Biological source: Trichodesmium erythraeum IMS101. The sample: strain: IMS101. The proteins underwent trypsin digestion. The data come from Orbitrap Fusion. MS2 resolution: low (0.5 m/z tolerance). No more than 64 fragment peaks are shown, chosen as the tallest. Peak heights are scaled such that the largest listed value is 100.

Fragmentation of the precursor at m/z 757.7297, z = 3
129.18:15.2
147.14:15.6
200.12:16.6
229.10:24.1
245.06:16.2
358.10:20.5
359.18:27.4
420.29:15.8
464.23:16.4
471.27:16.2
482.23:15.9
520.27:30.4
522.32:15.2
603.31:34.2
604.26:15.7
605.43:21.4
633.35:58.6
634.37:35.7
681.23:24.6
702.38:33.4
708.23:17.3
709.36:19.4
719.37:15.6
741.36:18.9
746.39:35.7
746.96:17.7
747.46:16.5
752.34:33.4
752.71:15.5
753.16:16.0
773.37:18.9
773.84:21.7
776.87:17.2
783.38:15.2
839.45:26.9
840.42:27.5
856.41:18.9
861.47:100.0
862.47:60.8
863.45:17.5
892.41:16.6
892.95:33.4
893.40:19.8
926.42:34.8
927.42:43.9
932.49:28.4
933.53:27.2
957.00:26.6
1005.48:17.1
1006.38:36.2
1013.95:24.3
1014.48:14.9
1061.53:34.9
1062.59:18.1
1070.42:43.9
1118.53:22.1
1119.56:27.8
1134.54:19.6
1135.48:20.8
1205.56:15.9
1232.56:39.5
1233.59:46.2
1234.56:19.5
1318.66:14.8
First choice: RVTYIIDAEGNISHVDQNVK (prob. 0.99)
PTMs: none; Theoretical neutral mass: 2270.1655 Da; Matched intensity: 44%; Bond coverage: 15 of 19; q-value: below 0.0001; Protein's organism: Trichodesmium erythraeum; Residues the ladder does not order: R1-Y4, Q17-N18
Matched peaks:
861.47: b7
862.47: b7 M+1
633.35: b5
1232.56: b11
746.39: b6
1061.53: b9
926.42: y8
603.31: y5
702.38: y6
892.95: b16 2+
520.27: b4
932.49: b8
839.45: y7
1013.95: b18 2+
229.10: y2-NH3
1118.53: b10
1062.59: b9 M+1
776.87: b14-NH3 2+ or b14-H2O 2+
471.27: y4-NH3 or y13 3+
420.29: y7 2+
604.26: y5 M+1
147.14: y1